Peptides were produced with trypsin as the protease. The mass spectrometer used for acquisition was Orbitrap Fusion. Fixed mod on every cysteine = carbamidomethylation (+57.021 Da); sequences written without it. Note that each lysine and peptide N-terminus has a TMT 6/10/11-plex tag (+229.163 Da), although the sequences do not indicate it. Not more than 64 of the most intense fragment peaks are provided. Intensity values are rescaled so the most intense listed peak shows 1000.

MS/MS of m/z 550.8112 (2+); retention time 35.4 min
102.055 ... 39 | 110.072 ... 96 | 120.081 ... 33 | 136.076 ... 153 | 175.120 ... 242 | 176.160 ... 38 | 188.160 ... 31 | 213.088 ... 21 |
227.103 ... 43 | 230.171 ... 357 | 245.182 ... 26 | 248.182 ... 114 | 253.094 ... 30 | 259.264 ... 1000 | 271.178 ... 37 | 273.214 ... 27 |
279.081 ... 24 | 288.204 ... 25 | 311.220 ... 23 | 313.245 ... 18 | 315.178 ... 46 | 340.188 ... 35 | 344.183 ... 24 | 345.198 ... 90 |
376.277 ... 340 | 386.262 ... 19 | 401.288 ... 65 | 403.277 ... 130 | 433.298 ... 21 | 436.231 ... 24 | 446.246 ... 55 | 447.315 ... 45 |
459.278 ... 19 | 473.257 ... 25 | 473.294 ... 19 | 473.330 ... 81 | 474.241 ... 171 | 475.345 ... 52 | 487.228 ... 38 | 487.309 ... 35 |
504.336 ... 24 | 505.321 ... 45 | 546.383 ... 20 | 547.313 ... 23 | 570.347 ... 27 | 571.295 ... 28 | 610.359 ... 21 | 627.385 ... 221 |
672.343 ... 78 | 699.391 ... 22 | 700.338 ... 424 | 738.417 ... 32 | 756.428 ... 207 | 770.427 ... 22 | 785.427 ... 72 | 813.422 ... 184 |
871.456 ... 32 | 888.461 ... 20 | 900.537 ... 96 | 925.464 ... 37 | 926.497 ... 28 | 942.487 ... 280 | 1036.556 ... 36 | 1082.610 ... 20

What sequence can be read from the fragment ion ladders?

Converting the precursor at m/z 550.8112 (2+) to neutral mass gives 1099.608 Da.

y fragments, read from the C-terminus, starting with one water and one proton (19.018):
y1 175.120: +156.102 = R
y2 288.204: +113.084 = L/I
y3 401.288: +113.084 = L/I
y5 627.385: +226.097 = a mass that would fit E + P
y6 756.428: +129.043 = E
Last y ion to MH+: 344.19 = D with the terminal +229.16

b series, N-terminal residue first, counted from a proton (1.007):
b1 345.198: +344.191 = D with the terminal +229.16
b2 474.241: +129.043 = E
b3 571.295: +97.054 = P
b4 700.338: +129.043 = E
b5 813.422: +113.084 = L/I
What is left from the last b ion to MH+ less water: 269.18 = a mass that would fit L/I + R

The spectrum matches DEPEIIR, whose calculated mass is 1099.608 Da. Note that the steps do not separate L from I.

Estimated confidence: confident, 99%
Assigned peaks: y1 175.12 | y2 288.20 | y3 401.29 | y5 627.39 | y6 756.43 | b1 345.20 | b2 474.24 | b3 571.30 | b4 700.34 | b5 813.42 | y2-NH3 271.18 | y5-NH3 610.36 | y6-H2O 738.42 | a2 446.25 | a4 672.34 | a5 785.43 | int PEI 340.19 | imm(E) 102.06 | whole tag 230.17